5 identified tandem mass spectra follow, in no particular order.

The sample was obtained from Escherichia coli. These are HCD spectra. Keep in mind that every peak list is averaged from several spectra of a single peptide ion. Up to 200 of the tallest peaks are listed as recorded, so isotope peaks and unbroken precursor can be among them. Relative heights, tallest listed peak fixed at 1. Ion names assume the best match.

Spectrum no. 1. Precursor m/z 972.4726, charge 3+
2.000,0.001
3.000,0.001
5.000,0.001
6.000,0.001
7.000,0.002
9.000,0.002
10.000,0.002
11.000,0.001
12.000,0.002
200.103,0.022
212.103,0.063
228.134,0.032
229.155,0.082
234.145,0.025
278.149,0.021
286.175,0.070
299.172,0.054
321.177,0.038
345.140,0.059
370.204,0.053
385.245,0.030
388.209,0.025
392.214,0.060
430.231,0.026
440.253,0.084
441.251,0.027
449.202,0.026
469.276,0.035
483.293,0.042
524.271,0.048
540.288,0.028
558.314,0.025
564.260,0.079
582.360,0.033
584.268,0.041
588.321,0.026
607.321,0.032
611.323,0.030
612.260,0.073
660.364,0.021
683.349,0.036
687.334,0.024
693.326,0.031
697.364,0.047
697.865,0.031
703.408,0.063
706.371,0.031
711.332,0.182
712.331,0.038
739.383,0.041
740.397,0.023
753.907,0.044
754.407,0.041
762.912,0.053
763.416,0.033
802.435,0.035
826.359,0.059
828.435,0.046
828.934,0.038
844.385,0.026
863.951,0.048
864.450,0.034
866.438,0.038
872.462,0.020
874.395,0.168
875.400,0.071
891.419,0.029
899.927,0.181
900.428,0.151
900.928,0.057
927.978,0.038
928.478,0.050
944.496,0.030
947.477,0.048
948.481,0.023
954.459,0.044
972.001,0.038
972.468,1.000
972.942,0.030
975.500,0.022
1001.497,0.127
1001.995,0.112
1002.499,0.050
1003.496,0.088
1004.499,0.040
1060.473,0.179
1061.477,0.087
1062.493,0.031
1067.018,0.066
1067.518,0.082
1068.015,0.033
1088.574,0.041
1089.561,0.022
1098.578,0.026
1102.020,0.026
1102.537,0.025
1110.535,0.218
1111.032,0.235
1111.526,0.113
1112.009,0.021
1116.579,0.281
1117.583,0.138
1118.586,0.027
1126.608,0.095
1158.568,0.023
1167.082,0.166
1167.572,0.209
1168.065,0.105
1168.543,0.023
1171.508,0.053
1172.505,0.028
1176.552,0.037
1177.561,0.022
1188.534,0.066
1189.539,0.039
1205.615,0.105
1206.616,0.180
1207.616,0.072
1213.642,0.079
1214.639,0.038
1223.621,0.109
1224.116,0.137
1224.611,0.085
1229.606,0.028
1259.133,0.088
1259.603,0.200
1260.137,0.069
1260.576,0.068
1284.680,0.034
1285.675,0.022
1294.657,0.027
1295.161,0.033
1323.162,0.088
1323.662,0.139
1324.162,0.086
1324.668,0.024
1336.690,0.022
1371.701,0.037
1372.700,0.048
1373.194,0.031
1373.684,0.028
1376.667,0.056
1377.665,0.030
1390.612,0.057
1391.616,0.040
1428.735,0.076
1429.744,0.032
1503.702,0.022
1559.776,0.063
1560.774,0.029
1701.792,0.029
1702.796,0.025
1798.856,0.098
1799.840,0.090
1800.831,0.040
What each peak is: 234.145 y2 +SK, 321.177 y3 +S, 392.214 y4 +A, 564.260 y6 +GD, 711.332 y7 +F, 874.395 y8 +Y, 1060.473 y9 +W, 1229.606 y22(2+), 345.140 b4, 866.438 b9, 1003.496 b10 +H, 1116.579 b11 +L, 1213.642 b12 +P, 607.321 b12(2+), 706.371 b14(2+) +PT, 762.912 b15(2+) +L, 828.435 b16(2+) +M, 863.951 b17(2+) +A, 928.478 b18(2+) +Q(+0.98), 693.326 y7-H2O, 1171.508 y10-H2O, 891.419 y16-H2O(2+), 212.103 b3-H2O, 1098.578 b11-H2O, 697.364 b14-H2O(2+), 753.907 b15-H2O(2+), 975.500 a10, 1088.574 a11, 972.468 prec(3+), 286.175 int IAT, 385.245 int IATV, 388.209 int HHL, 540.288 int PPTLM, 611.323 int PPTLMA, 697.865 b14-H2O(2+) M+1, 712.331 y7 M+1, 754.407 b15-H2O(2+) M+1, 763.416 b15(2+) M+1, 828.934 b16(2+) M+1, 864.450 b17(2+) M+1, 875.400 y8 M+1, 1004.499 b10 M+1, 1061.477 y9 M+1, 1062.493 y9 M+2, 1089.561 a11 M+1, 1117.583 b11 M+1, 1118.586 b11 M+2, 1172.505 y10-H2O M+1, 1214.639 b12 M+1
Peptide candidates:
- ATGDIATVHHLPPTLMAQ(+0.98)WYFGDASSK | 99%
Explained intensity: 39% | Taxon: Escherichia coli

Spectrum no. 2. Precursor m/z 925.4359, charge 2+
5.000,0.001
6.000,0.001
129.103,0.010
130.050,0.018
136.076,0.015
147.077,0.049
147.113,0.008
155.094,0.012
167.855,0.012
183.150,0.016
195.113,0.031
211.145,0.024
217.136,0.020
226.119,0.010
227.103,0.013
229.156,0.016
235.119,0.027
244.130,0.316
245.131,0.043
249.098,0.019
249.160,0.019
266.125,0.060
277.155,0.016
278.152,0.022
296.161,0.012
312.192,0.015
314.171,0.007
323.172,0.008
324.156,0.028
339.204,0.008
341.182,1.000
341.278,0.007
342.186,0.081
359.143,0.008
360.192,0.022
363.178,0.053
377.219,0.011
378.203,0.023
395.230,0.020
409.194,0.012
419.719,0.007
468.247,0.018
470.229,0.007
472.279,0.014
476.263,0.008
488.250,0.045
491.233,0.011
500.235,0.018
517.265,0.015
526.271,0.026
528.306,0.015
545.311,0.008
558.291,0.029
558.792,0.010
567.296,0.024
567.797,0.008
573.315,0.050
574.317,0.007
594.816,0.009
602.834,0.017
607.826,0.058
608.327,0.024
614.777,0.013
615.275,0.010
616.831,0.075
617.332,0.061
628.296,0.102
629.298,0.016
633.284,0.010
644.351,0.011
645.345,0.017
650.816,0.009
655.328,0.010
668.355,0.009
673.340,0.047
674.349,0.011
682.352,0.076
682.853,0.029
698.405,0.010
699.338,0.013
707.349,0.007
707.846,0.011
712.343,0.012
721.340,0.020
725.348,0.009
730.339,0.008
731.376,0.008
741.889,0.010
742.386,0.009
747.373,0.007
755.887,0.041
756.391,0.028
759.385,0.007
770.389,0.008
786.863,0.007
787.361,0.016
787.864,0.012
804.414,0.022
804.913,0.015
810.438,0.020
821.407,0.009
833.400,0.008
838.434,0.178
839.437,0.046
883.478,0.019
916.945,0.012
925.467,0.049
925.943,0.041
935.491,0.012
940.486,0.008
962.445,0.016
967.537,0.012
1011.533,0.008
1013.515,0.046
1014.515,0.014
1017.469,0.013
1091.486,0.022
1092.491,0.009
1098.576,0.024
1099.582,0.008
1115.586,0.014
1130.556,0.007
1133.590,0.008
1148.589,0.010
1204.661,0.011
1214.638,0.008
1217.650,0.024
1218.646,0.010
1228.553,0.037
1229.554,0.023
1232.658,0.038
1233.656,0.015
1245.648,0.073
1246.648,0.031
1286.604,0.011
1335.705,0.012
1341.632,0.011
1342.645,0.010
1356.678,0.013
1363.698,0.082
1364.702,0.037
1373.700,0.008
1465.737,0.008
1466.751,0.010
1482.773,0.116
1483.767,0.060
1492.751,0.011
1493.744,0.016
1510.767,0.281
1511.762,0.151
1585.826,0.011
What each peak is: 147.113 y1 +K, 278.152 y2 +M, 409.194 y3 +M, 633.284 y5 +SH, 833.400 y7 +LS, 962.445 y8 +E, 1091.486 y9 +E, 1228.553 y10 +H, 614.777 y10(2+), 1341.632 y11 +L, 787.361 y13(2+) +TM, 277.155 b2 +YL, 378.203 b3 +T, 759.385 b6 +MLH, 1017.469 b8 +EE, 1130.556 b9 +L, 721.340 b12(2+) +SSH, 786.863 b13(2+) +M, 129.103 y1-H2O, 360.192 b3-H2O, 491.233 b4-H2O, 500.235 b8-H2O(2+), 1286.604 b11-H2O, 712.343 b12-H2O(2+), 249.160 a2, 136.076 immonium Y, 615.275 y10(2+) M+1, 787.864 y13(2+) M+1, 1092.491 y9 M+1, 1229.554 y10 M+1, 1342.645 y11 M+1
Peptide candidates:
- YLTMLHEELSSHMMK | 90%
Explained intensity: 9% | Taxon: Escherichia coli

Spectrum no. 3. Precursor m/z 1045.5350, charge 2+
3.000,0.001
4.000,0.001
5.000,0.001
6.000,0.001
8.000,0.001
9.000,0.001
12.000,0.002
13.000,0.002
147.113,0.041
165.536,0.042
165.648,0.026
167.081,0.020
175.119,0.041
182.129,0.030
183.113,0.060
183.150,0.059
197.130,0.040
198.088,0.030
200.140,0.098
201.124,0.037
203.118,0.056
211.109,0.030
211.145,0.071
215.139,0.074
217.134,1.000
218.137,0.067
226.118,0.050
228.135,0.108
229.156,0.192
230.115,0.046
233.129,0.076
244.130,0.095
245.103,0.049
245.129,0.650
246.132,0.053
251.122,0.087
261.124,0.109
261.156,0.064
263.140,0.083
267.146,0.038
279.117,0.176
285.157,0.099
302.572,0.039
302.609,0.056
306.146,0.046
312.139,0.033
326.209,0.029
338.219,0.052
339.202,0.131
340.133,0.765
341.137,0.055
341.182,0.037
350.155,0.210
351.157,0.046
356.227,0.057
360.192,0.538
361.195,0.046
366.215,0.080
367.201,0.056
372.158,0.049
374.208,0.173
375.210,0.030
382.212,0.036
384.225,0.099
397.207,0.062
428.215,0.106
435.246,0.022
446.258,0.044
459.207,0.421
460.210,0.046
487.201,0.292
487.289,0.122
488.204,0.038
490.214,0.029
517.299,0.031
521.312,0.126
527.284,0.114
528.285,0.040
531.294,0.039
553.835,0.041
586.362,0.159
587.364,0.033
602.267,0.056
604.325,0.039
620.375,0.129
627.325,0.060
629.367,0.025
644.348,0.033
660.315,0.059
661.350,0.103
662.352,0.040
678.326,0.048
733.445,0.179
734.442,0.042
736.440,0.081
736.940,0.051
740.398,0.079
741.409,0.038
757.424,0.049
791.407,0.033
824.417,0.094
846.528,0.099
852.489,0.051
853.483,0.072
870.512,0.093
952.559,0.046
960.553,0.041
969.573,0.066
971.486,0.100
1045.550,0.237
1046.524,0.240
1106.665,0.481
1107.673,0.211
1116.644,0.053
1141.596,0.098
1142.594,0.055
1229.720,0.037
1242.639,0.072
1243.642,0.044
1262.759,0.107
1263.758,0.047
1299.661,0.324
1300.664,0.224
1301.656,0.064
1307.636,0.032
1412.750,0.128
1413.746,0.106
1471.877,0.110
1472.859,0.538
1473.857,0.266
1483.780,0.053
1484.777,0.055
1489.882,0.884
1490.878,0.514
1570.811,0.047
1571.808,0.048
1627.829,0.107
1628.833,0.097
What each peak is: 147.113 y1 +K, 446.258 y4 +DAI, 517.299 y5 +A, 604.325 y6 +S, 661.350 y7 +G, 824.417 y8 +Y, 971.486 y9 +F, 1141.596 y11 +GL, 1242.639 y12 +T, 1299.661 y13 +G, 1412.750 y14 +I, 1483.780 y15 +A, 1570.811 y16 +S, 1627.829 y17 +G, 279.117 b2 +FM, 350.155 b3 +A, 678.326 b7, 791.407 b8 +I, 660.315 b7-H2O, 251.122 a2, 1045.550 prec(2+), 351.157 b3 M+1, 662.352 y7 M+1, 1142.594 y11 M+1, 1243.642 y12 M+1, 1300.664 y13 M+1, 1301.656 y13 M+2, 1413.746 y14 M+1, 1484.777 y15 M+1, 1571.808 y16 M+1, 1628.833 y17 M+1
Peptide candidates:
- FMALGSAIGTGLFYGSADAIK | 99%
Explained intensity: 19% | Taxon: Escherichia coli

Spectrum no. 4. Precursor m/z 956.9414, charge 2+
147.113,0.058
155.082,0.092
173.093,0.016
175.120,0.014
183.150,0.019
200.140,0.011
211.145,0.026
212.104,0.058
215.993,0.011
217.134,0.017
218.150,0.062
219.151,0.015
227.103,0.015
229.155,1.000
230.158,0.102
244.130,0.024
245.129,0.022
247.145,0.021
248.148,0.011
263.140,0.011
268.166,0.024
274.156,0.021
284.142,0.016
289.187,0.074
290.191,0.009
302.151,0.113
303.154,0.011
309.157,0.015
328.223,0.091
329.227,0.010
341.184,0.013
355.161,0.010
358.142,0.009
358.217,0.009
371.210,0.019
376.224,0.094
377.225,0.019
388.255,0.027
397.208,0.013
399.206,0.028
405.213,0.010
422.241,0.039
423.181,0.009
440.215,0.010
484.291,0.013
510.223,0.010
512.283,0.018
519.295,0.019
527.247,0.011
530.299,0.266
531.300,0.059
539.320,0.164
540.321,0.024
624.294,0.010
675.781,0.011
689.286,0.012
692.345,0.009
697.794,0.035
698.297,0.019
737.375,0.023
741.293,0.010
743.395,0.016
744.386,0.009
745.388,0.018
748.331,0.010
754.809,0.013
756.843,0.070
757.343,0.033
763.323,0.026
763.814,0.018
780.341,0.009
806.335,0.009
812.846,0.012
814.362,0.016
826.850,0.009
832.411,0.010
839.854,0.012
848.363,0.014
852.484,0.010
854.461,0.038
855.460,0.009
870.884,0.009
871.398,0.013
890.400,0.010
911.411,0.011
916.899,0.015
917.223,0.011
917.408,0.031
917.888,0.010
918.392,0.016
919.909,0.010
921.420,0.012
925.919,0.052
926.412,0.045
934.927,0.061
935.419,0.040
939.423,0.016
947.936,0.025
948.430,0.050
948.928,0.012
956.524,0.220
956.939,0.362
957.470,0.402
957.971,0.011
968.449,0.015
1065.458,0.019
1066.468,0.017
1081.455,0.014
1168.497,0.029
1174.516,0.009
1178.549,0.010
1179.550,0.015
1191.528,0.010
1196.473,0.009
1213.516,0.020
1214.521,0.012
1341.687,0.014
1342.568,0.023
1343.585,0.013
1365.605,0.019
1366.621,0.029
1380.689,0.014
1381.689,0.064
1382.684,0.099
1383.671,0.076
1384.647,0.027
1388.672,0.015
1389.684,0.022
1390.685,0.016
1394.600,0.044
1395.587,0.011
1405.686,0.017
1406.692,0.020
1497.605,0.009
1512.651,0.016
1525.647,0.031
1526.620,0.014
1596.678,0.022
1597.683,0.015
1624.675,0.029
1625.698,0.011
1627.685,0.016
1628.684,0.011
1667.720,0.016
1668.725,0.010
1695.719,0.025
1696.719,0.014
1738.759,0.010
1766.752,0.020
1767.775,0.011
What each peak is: 147.113 y1 +K, 218.150 y2 +A, 289.187 y3 +A, 388.255 y4 +V, 519.295 y5 +M, 745.388 y7 +PE, 832.411 y8 +S, 1191.528 y11 +NMN, 1627.685 y15, 814.362 y15(2+), 870.884 y16(2+) +I, 921.420 y17(2+) +T, 173.093 b2 +AT, 423.181 b4 +ID(+21.98), 1081.455 b10, 1168.497 b11 +S, 1394.600 b13 +PE, 1525.647 b14 +M, 1624.675 b15 +V, 1695.719 b16 +A, 1766.752 b17 +A, 200.140 y2-H2O, 1174.516 y11-NH3, 155.082 b2-H2O, 268.166 b3-H2O, 1667.720 a16, 1738.759 a17, 947.936 prec-H2O(2+), 948.430 prec-NH3(2+), 956.939 prec(2+), 219.151 y2 M+1, 290.191 y3 M+1, 871.398 y16(2+) M+1, 948.928 prec-NH3(2+) M+1, 1395.587 b13 M+1, 1625.698 b15 M+1, 1628.684 y15 M+1, 1668.725 a16 M+1, 1696.719 b16 M+1, 1767.775 b17 M+1
Peptide candidates:
- ATIDGLENMNSPEMVAAK + a sodium ion in place of a proton (+21.982 Da) (site open) | 99%
Taxon: Escherichia coli

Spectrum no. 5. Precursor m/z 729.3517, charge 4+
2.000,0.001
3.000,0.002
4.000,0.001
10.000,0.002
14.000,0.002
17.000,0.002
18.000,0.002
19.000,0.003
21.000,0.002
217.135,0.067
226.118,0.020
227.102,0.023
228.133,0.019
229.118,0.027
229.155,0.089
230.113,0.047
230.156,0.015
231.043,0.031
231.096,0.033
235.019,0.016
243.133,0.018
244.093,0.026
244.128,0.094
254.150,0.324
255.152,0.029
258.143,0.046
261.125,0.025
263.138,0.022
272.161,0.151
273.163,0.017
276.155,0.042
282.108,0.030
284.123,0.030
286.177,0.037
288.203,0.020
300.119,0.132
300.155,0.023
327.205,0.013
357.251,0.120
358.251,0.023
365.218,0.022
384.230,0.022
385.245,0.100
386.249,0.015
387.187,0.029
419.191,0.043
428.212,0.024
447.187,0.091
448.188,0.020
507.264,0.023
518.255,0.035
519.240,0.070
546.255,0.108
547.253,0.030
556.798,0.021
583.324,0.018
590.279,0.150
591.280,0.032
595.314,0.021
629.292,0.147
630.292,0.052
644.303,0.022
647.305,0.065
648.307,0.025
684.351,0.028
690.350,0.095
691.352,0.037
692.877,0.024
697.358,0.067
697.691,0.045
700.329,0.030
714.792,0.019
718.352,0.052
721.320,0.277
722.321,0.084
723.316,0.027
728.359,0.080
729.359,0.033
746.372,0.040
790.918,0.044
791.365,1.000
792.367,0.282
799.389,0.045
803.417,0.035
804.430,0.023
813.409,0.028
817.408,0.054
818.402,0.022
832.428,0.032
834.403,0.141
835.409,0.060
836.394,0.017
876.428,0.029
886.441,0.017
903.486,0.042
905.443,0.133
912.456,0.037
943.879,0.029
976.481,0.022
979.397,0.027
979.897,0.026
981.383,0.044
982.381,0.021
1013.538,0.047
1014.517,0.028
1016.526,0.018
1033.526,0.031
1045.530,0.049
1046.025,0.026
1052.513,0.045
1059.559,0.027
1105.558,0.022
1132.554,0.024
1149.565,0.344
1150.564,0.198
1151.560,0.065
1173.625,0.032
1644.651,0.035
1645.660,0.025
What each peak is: 276.155 y2 +EK, 519.240 y4 +NE, 590.279 y5 +A, 721.320 y6 +M, 834.403 y7 +I, 905.443 y8 +A, 1052.513 y9 +F, 1149.565 y10 +P, 272.161 b3 +VTA, 385.245 b4 +I, 684.351 b7 +PSD, 258.143 y2-H2O, 387.187 y3-H2O, 254.150 b3-H2O, 813.409 b8-H2O, 1013.538 b10-H2O, 357.251 a4, 729.359 prec(4+), 282.108 int PSD-H2O, 286.177 int TAI, 300.119 int PSD, 447.187 int PSDF, 546.255 int PSDFV, 647.305 int PSDFVT, 255.152 b3-H2O M+1, 273.163 b3 M+1, 358.251 a4 M+1, 386.249 b4 M+1, 448.188 int PSDF M+1, 547.253 int PSDFV M+1, 591.280 y5 M+1, 648.307 int PSDFVT M+1, 722.321 y6 M+1, 723.316 y6 M+2, 835.409 y7 M+1, 1150.564 y10 M+1, 1151.560 y10 M+2
Peptide candidates:
- VTAIPSDFVTVASTESC(+57.02)PFAIMANEEK | 90%
Explained intensity: 46%